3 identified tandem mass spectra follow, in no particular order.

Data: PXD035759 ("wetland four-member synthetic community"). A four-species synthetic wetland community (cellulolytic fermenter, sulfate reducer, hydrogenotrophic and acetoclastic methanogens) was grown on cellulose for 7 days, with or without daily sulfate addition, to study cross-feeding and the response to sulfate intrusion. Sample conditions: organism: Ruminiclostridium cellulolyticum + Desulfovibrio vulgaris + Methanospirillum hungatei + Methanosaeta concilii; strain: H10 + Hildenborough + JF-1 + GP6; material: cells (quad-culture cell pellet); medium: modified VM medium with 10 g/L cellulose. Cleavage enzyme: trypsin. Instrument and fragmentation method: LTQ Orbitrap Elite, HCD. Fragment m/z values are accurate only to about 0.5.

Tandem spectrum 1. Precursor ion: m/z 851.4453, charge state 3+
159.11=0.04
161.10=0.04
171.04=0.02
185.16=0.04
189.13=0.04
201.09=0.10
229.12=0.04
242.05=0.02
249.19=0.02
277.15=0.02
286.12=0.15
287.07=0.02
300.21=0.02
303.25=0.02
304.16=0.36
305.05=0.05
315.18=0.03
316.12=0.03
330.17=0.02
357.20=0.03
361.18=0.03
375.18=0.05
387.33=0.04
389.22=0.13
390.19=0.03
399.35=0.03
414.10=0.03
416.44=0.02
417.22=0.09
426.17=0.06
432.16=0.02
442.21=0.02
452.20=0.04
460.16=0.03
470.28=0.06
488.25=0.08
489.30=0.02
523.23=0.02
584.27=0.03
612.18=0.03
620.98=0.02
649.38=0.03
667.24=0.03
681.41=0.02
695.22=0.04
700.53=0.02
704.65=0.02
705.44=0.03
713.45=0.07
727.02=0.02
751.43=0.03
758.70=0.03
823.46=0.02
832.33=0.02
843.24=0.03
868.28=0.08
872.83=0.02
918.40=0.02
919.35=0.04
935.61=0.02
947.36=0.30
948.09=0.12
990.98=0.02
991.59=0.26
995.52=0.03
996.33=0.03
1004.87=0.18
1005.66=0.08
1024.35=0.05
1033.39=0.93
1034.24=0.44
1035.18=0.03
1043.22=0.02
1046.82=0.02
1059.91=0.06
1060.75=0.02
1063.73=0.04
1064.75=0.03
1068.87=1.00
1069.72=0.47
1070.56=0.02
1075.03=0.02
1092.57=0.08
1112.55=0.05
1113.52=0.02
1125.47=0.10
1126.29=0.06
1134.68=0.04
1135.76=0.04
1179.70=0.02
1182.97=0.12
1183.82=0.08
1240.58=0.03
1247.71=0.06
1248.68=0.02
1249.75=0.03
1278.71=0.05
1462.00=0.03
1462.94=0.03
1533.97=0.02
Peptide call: TSDIAGDGTTTATILAQAIYREGVK
Estimated confidence: 0.99
Chemical formula: C109H182N30O40; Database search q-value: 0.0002
Assigned peaks:
1068.87	y21(2+)
1033.39	y20(2+)
304.16	b3
947.36	y18(2+)
1004.87	y19(2+)
286.12	b3-18 or y3-17
389.22	a4
1182.97	y23(2+)
1125.47	y22(2+) or b22(2+)
417.22	b4
868.28	y16(2+)
488.25	b5
1247.71	y11
470.28	b5-18
189.13	b2
1063.73	y9
161.10	a2
1134.68	y10
919.35	b10
751.43	y6
1462.94	y13 13C
1462.00	y13
1064.75	y9 13C
432.16	y4
1248.68	y11 13C
171.04	b2-18
935.61	y8
489.30	b5 13C
303.25	y3

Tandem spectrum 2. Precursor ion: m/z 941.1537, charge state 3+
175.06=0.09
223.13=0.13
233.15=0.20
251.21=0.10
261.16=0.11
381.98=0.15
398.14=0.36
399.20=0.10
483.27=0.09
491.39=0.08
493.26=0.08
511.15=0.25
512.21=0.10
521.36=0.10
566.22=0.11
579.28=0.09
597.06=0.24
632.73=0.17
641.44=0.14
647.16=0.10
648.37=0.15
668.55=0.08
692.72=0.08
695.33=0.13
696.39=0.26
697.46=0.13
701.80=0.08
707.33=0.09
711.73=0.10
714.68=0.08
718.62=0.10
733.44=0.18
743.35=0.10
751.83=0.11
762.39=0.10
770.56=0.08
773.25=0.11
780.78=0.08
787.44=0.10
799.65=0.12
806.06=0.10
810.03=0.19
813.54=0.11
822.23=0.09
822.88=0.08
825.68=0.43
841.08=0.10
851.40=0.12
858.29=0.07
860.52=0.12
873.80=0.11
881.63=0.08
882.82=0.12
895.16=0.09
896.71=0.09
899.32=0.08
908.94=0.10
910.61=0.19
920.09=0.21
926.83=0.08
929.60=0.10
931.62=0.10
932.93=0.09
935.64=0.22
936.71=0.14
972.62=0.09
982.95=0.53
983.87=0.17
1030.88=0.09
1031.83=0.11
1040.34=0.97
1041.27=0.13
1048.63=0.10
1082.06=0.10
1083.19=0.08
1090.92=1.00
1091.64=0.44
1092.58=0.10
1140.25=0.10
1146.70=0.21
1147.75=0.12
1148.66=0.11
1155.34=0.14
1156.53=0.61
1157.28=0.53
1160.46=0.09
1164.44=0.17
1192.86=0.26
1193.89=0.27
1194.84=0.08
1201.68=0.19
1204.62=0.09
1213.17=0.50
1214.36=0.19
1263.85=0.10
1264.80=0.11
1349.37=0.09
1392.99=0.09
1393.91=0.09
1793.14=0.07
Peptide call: SYM(ox)IMTDSGGIQEEAPTLGKPVLVLR
Estimated confidence: 0.98
Chemical formula: C123H205N31O40S2; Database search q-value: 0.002
Assigned peaks:
1090.92	y21(2+)
1040.34	y20(2+)
1156.53	y22(2+)
982.95	y19(2+)
825.68	y15(2+)
398.14	b3
1192.86	y11
696.39	y6
511.15	b4
597.06	y11(2+)
233.15	b2-18
910.61	y17(2+)
223.13	a2
697.46	y6 13C
1263.85	y12
743.35	b6
251.21	b2
399.20	b3 13C
512.21	b4 13C
1393.91	y13 13C
175.06	y1
1392.99	y13
483.27	y4-17 or a4
881.63	y8
493.26	b4-18
858.29	b7

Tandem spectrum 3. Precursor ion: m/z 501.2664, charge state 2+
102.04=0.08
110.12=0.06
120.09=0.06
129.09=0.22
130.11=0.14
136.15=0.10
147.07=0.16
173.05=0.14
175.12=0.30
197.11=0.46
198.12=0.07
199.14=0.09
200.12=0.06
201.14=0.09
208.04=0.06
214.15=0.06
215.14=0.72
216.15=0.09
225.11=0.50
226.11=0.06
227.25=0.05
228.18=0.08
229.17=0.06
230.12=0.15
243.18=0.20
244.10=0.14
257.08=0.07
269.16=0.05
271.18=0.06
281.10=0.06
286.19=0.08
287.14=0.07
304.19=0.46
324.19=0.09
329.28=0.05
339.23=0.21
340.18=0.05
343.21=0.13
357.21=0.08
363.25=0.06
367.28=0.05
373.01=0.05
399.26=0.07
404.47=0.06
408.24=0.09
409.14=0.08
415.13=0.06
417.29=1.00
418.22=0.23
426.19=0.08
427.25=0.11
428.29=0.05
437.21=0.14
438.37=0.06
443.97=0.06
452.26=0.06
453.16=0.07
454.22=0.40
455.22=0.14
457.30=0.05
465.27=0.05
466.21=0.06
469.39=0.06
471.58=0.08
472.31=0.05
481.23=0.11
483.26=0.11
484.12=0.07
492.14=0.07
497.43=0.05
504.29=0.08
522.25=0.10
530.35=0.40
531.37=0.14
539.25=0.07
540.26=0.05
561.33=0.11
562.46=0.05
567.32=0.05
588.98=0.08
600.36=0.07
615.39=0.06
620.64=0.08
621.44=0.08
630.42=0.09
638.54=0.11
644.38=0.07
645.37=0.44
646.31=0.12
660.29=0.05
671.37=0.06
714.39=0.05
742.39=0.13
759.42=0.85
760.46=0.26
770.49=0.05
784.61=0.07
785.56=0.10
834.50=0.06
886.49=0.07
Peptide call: ELNDIIER
Estimated confidence: 0.99
Chemical formula: C42H72N12O16; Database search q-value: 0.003
Assigned peaks:
417.29	y3
759.42	y6
215.14	a2
225.11	b2-18
304.19	y2
645.37	y5
454.22	b4-18
530.35	y4
175.12	y1
760.46	y6 13C
418.22	y3 13C
339.23	b3-18
243.18	b2
531.37	y4 13C
742.39	y6-17
646.31	y5 13C
357.21	b3
286.19	y2-18
102.04	a1
399.26	y3-18
472.31	b4
329.28	a3
567.32	b5-18